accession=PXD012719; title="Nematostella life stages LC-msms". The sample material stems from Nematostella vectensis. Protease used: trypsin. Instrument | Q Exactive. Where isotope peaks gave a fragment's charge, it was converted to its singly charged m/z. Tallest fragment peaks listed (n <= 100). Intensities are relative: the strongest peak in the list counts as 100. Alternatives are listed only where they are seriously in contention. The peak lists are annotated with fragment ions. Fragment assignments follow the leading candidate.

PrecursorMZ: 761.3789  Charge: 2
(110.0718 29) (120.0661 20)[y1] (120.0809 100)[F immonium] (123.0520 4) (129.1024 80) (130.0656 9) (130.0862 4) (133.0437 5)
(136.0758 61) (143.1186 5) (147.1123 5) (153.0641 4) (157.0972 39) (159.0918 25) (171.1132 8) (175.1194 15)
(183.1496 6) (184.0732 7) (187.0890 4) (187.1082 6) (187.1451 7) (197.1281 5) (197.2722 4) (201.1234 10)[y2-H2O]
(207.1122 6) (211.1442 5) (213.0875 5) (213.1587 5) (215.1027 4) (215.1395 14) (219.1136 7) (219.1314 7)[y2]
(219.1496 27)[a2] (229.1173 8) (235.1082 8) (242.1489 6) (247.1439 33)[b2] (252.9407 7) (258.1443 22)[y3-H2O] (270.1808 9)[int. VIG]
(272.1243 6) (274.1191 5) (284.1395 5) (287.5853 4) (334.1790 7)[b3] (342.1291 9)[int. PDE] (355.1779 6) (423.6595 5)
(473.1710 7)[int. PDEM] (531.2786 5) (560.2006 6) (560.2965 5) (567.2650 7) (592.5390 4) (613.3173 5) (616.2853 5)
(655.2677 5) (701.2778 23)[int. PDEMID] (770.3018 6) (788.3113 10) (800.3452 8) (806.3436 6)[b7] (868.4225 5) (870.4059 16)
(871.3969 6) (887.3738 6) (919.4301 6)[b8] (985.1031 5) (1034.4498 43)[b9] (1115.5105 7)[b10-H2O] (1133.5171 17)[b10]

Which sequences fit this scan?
{"VFSPDEMIDVIGVT": "confident"}

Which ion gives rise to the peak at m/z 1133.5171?
Ion b10 is the peak at m/z 1133.5171: the first 10 residues (VFSPDEMIDV), charge 1+.

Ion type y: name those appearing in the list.
y1 and y2.

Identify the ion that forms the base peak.
For m/z 120.0809, the assignment is F immonium: the immonium ion of phenylalanine.